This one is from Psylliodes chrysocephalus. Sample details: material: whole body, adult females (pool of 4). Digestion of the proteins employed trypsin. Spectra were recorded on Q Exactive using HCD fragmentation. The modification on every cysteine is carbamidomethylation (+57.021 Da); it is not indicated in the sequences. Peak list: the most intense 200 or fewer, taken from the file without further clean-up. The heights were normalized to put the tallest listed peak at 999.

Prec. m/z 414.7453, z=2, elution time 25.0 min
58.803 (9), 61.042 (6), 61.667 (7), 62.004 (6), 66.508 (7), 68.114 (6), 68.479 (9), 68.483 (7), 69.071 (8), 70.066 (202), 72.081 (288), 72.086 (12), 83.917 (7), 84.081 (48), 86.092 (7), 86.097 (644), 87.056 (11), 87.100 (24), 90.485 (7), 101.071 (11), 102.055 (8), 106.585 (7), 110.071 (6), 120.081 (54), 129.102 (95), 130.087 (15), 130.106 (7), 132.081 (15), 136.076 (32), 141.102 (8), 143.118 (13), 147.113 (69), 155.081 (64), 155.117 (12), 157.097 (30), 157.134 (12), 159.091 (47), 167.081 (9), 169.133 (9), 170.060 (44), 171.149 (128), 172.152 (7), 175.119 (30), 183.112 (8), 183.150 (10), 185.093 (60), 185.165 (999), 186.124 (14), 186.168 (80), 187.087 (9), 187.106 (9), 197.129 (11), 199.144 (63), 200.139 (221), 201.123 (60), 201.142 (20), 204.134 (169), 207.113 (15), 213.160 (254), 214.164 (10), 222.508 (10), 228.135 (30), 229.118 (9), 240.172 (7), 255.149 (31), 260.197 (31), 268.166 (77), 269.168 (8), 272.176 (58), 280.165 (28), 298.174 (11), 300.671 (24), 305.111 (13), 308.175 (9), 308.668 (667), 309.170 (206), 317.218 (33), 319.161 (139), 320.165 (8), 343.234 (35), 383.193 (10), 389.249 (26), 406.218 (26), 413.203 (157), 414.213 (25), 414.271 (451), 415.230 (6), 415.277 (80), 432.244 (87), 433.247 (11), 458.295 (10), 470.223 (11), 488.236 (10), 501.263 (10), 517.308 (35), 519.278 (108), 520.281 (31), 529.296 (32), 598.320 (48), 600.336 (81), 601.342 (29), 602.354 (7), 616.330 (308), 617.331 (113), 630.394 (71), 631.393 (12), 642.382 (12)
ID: VIPSLN(deam)GK
Probability: 99%
Other candidates: none
Calculated monoisotopic mass: 827.4753 Da
Share of listed intensity explained: 69%
Protein: Glyceraldehyde-3-phosphate dehydrogenase (PSYICH_LOCUS6819, A0A9P0CQT7)
Location: 217-224
Organism: Psylliodes chrysocephalus
Observed mass: 827.476 Da
Peaks accounted for:
70.066 → P immonium
72.081 → V immonium
84.081 → K-NH3 immonium
86.097 → L/I immonium
87.100 → L/I immonium iso1
129.102 → y_1-H2O
130.087 → y_1-NH3
130.106 → y_1-H2O iso1
147.113 → y_1
157.097 → int. PS-CO
167.081 → int. PS-H2O
183.112 → int. SL-H2O
185.093 → int. PS
185.165 → a_2
186.124 → y_2-H2O
186.168 → a_2 iso1
187.106 → y_2-NH3
201.123 → int. SL
204.134 → y_2
213.160 → b_2
214.164 → b_2 iso1
229.118 → int. LN(deam)
280.165 → int. IPS-H2O
298.174 → int. IPS
308.668 → y_6^2
309.170 → y_6^2 iso1
319.161 → y_3
320.165 → y_3 iso1
413.203 → int. PSLN(deam)
432.244 → y_4
433.247 → y_4 iso1
470.223 → int. PSLN(deam)G
501.263 → y_5-H2O
519.278 → y_5
520.281 → y_5 iso1
598.320 → y_6-H2O
616.330 → y_6
617.331 → y_6 iso1